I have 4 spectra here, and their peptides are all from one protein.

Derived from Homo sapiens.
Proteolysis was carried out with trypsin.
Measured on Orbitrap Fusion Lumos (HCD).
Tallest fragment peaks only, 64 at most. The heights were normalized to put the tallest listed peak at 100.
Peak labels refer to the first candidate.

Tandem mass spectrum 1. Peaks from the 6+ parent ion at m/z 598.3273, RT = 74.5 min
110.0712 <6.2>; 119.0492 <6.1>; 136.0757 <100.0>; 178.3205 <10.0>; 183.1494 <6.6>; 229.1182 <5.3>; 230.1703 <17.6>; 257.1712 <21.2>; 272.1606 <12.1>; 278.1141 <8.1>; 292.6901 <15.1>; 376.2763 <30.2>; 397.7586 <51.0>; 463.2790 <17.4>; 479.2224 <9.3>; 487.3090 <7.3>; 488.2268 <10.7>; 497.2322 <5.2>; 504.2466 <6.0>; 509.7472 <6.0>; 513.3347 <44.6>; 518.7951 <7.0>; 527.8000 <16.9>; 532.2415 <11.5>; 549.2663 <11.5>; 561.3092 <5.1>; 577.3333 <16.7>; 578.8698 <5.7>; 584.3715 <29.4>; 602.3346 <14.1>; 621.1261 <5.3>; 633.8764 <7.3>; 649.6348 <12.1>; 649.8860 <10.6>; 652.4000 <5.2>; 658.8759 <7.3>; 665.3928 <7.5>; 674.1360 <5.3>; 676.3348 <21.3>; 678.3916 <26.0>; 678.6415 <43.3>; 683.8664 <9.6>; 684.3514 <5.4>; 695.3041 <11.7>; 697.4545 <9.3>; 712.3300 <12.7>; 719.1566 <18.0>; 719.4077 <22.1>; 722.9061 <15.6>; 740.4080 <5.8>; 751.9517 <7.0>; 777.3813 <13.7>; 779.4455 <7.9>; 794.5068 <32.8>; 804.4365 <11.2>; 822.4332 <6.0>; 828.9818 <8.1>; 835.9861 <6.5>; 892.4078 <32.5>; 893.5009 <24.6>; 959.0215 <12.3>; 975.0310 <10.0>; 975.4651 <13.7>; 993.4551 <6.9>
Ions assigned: 376.2763 -> y1, 513.3347 -> y2, 257.1712 -> y2 2+, 584.3715 -> y3, 292.6901 -> y3 2+, 697.4545 -> y4, 794.5068 -> y5, 397.7586 -> y5 2+, 463.2790 -> y6 2+, 527.8000 -> y7 2+, 577.3333 -> y8 2+, 633.8764 -> y9 2+, 272.1606 -> b3, 549.2663 -> b5, 712.3300 -> b6, 518.7951 -> y7-H2O 2+, 532.2415 -> b5-NH3, 695.3041 -> b6-NH3, 229.1182 -> internal VE, 278.1141 -> internal YN, 487.3090 -> internal EK[TMT6plex], 602.3346 -> internal DEK[TMT6plex], 110.0712 -> imm(H), 136.0757 -> imm(Y), 230.1703 -> tag ion
Rank 1: TGLYNYYDDEK[TMT6plex]EK[TMT6plex]LQIVEMPLAHK[TMT6plex]
Match confidence: 99%
Lower-ranked matches: none in contention

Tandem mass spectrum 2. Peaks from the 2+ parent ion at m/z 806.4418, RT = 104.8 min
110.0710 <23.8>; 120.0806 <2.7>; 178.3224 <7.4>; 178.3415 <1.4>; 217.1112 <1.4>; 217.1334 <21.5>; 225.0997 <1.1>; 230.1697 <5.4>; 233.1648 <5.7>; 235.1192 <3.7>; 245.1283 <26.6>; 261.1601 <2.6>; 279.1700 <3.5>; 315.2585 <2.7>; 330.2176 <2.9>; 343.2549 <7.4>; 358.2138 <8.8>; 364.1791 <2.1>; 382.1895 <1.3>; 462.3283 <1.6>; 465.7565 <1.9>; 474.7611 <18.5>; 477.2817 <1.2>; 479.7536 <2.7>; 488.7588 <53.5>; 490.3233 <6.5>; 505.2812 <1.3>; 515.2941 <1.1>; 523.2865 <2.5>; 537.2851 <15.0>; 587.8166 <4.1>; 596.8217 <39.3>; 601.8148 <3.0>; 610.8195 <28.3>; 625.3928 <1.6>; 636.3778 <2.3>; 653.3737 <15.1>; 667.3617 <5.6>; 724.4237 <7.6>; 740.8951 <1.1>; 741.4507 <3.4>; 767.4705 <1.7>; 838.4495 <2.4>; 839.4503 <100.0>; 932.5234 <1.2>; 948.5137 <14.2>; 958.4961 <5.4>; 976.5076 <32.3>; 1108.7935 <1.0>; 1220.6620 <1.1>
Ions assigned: 279.1700 -> y2, 636.3778 -> y5, 343.2549 -> b1, 490.3233 -> b2, 724.4237 -> b4, 839.4503 -> b5, 976.5076 -> b6, 488.7588 -> b6 2+, 537.2851 -> b7 2+, 610.8195 -> b8 2+, 667.3617 -> b9 2+, 740.8951 -> b10 2+, 261.1601 -> y2-H2O, 958.4961 -> b6-H2O, 479.7536 -> b6-H2O 2+, 601.8148 -> b8-H2O 2+, 315.2585 -> a1, 462.3283 -> a2, 625.3928 -> a3, 948.5137 -> a6, 217.1334 -> internal PF-CO, 235.1192 -> internal HP, 245.1283 -> internal PF, 358.2138 -> internal PFI, 382.1895 -> internal HPF, 505.2812 -> internal PFIF, 110.0710 -> imm(H), 120.0806 -> imm(F), 230.1697 -> tag ion
Rank 1: [TMT6plex]-LFYADHPFIFL
Match confidence: 99%
Lower-ranked matches: none in contention

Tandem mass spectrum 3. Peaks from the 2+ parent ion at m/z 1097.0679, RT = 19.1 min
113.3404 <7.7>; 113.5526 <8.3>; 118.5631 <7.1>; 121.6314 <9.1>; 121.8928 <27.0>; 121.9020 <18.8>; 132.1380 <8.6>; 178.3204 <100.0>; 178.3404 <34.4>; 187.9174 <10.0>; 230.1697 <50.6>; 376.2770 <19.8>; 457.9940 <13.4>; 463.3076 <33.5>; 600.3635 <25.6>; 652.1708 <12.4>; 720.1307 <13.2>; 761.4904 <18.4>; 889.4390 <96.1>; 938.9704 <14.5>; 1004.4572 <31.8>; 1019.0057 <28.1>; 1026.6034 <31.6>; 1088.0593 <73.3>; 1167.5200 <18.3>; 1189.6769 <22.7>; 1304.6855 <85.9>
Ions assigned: 376.2770 -> y1, 463.3076 -> y2, 600.3635 -> y3, 889.4390 -> y5, 1004.4572 -> y6, 1167.5200 -> y7, 938.9704 -> y11 2+, 761.4904 -> b3, 1026.6034 -> b5, 1189.6769 -> b6, 1304.6855 -> b7, 1088.0593 -> prec-H2O 2+, 230.1697 -> tag ion
Rank 1: [TMT6plex]-SSK[TMT6plex]QHYN[Deamidated]C[Carbamidomethyl]EHSK[TMT6plex]
Match confidence: 99%
Lower-ranked matches: none in contention

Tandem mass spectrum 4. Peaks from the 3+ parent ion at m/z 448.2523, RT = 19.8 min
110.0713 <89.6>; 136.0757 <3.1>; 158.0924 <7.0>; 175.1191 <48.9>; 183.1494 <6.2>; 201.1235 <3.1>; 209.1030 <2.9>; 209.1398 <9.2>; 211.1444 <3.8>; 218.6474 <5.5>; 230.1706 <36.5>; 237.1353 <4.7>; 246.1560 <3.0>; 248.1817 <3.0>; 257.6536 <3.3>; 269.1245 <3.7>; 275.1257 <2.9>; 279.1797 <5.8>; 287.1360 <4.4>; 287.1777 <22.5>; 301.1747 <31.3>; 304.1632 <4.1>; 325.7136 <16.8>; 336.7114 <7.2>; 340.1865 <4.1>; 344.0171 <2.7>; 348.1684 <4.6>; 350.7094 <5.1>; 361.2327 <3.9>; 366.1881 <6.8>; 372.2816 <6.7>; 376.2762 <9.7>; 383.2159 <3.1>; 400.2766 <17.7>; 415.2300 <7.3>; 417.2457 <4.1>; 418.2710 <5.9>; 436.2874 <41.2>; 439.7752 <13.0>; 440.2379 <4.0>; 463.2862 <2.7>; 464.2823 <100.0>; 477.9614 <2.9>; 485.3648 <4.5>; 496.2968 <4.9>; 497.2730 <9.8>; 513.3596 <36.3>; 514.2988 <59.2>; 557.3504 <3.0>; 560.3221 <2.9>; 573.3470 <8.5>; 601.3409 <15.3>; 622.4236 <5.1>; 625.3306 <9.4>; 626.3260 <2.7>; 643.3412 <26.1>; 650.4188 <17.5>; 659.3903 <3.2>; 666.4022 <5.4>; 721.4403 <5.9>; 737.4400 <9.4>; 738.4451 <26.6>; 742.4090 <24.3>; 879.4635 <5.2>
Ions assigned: 175.1191 -> y1, 304.1632 -> y2, 417.2457 -> y3, 514.2988 -> y4, 257.6536 -> y4 2+, 643.3412 -> y5, 742.4090 -> y6, 879.4635 -> y7, 440.2379 -> y7 2+, 464.2823 -> b2, 601.3409 -> b3, 301.1747 -> b3 2+, 350.7094 -> b4 2+, 415.2300 -> b5 2+, 158.0924 -> y1-NH3, 287.1360 -> y2-NH3, 497.2730 -> y4-NH3, 625.3306 -> y5-H2O, 436.2874 -> a2, 573.3470 -> a3, 183.1494 -> internal PL-CO, 209.1398 -> internal HV-CO, 211.1444 -> internal PL, 237.1353 -> internal HV, 275.1257 -> internal HH, 340.1865 -> internal EPL, 110.0713 -> imm(H), 230.1706 -> tag ion
Rank 1: [TMT6plex]-PHHVEPLER
Match confidence: 99%
Lower-ranked matches: none in contention

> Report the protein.
Serpin H1 (SERPINH1, P50454).

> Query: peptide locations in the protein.
SSKQHYNCEHSK (149-160), TGLYNYYDDEKEKLQIVEMPLAHK (240-263), PHHVEPLER (272-280), LFYADHPFIFL (381-391).

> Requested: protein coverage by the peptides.
The peptides include 56 of the 418 residues of the protein (13%).